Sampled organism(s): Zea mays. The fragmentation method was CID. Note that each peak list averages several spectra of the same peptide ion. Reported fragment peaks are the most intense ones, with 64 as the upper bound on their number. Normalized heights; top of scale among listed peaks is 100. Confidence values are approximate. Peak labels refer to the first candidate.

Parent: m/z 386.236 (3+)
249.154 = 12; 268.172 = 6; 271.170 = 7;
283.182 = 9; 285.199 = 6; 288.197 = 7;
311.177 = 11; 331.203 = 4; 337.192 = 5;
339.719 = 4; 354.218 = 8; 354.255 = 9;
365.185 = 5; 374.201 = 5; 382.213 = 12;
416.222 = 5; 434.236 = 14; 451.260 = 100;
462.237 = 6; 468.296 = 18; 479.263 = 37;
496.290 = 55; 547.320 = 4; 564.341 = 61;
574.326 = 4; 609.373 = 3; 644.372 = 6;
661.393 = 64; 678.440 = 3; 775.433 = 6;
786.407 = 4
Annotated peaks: 288.197 = y2 +IR, 451.260 = y3 +Y, 564.341 = y4 +I, 661.393 = y5 +P, 331.203 = y5²⁺, 775.433 = y6 +N, 285.199 = b2 +RK, 496.290 = b4 +PN, 271.170 = y2-NH3, 434.236 = y3-NH3, 547.320 = y4-NH3, 644.372 = y5-NH3, 268.172 = b2-NH3, 479.263 = b4-NH3, 354.255 = a3, 468.296 = a4, 374.201 = int. PIY
Peptide matches:
  RKPNPIYIR	0.99
PTMs: none | Chemical formula: C53H89N17O12 | Matched intensity: 82% | Backbone bonds with an ion: 6 of 8